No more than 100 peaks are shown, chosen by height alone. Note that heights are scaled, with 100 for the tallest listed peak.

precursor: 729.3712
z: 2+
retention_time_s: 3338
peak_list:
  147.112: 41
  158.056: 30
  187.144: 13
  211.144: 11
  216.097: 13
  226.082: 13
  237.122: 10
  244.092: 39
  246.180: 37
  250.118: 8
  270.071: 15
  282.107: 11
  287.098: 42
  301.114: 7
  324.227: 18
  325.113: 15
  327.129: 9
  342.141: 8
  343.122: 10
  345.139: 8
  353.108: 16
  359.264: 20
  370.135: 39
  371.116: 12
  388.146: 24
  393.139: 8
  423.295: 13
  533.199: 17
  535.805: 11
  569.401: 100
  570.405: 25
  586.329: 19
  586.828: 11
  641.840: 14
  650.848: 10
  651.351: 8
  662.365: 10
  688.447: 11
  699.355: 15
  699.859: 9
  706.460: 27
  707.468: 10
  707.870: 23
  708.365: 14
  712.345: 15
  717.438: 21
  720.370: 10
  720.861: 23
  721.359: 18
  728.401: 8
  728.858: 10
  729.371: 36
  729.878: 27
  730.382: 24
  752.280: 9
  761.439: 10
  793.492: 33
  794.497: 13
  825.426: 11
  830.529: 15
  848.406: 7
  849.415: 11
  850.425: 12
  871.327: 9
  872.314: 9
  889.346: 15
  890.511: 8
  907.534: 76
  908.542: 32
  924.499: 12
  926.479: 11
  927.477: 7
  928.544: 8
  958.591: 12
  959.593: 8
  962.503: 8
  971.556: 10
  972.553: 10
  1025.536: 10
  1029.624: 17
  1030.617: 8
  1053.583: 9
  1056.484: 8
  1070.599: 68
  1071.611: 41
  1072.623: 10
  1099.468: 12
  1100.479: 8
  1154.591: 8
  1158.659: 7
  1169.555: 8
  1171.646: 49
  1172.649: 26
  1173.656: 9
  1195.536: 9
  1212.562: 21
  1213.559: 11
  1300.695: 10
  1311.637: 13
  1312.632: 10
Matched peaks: y1 +K 147.112; y2 +V 246.180; y3 +L 359.264; y5 +PL 569.401; y6 +H 706.460; y7 +S 793.492; y8 +N 907.534; y9 +Y 1070.599; y9 2+ 535.805; y10 +T 1171.646; y10 2+ 586.329; y11 +E 1300.695; y11 2+ 650.848; b1 +[+43.0058]-N 158.056; b2 +E 287.098; b3 +T 388.146; b6 +YNS 752.280; b7 +H 889.346; b10 +PLL 1212.562; b11 +V 1311.637; y8-NH3 890.511; y11-H2O 2+ 641.840; b2-NH3 270.071; b3-H2O 370.135; b3-NH3 371.116; b4-H2O 533.199; b7-H2O 871.327; b7-NH3 872.314; b10-NH3 1195.536; precursor-H2O 2+ 720.370; precursor-NH3 2+ 720.861; precursor 2+ 729.371; int(PL) 211.144; int(PLL) 324.227; int(PLLV) 423.295; y5 isotope 570.405; y10 2+ isotope 586.828; y11 2+ isotope 651.351; y6 isotope 707.468; precursor-NH3 2+ isotope 721.359; precursor 2+ isotope 729.878; precursor 2+ 2nd isotope 730.382; y7 isotope 794.497; y8 isotope 908.542; y9 isotope 1071.611; y9 2nd isotope 1072.623; y10 isotope 1172.649; y10 2nd isotope 1173.656; b10 isotope 1213.559; b11 isotope 1312.632
Assignment: [+43.0058]-NETYNSHPLLVK (99%)
Chemical formula: C64H100N18O21
Error: -2.2 ppm
Matched intensity: 67%
Backbone bonds with an ion: 10 of 11
Source protein: THO complex subunit 2 (THOC2, Q8NI27)
Taxon: Homo sapiens
Neutral mass: 1456.728 Da
Residues the ladder does not order: P8-L9

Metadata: The sample derives from Homo sapiens. Sample details: strain: NB4; material: cells; medium: RPMI-1640; method: label-free nanoLC-MS/MS, Q Exactive, Top10 HCD. The digestion used trypsin. Fragmentation method: HCD.